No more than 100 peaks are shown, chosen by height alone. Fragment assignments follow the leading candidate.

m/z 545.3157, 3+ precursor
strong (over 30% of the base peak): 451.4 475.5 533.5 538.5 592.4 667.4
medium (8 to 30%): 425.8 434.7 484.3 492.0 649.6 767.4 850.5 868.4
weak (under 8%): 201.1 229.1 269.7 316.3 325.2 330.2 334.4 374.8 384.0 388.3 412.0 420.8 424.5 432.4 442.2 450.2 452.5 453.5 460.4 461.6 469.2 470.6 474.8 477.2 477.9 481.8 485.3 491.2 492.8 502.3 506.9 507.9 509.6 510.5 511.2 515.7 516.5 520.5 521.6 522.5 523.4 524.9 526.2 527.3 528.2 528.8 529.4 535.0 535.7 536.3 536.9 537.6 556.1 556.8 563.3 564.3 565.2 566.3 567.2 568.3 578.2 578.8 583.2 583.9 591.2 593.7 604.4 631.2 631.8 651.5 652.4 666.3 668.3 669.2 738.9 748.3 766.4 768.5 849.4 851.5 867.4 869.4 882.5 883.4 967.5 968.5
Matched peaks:
451.4 → y1
538.5 → y2
667.4 → y3
766.4 → y4
384.0 → y4^2+
491.2 → b2
604.4 → b3
767.4 → b4
868.4 → b5
967.5 → b6
484.3 → b6^2+
592.4 → b8^2+
475.5 → b6-H2O^2+
434.7 → b5^2+ or y5^2+
850.5 → b5-H2O or y5-NH3
452.5 → y1 isotope
668.3 → y3 isotope
768.5 → b4 isotope
869.4 → b5 isotope
968.5 → b6 isotope
Candidates, best first:
* (tmtpro)-ADLYTVESK(tmtpro), probability 99%
Modified residues: a TMTpro tag on the N-terminus and a TMTpro tag on K9
Calculated monoisotopic mass: 1632.9220 Da
Precursor error: +2.0 ppm
Backbone bonds with an ion: 7 of 8
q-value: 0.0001
Organism: Mus musculus
Order not shown by the fragments: A1-D2

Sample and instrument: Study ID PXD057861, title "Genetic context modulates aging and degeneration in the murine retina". The sample material stems from Mus musculus. Sample conditions: material: retina; mixed conditions: nine mouse strains at 4, 12 and 18 months, both sexes, plus pooled carrier channel. The digesting enzyme was trypsin. Data were collected with CID fragmentation on Orbitrap Eclipse. Low-resolution MS/MS; allow 0.5 m/z on fragment masses.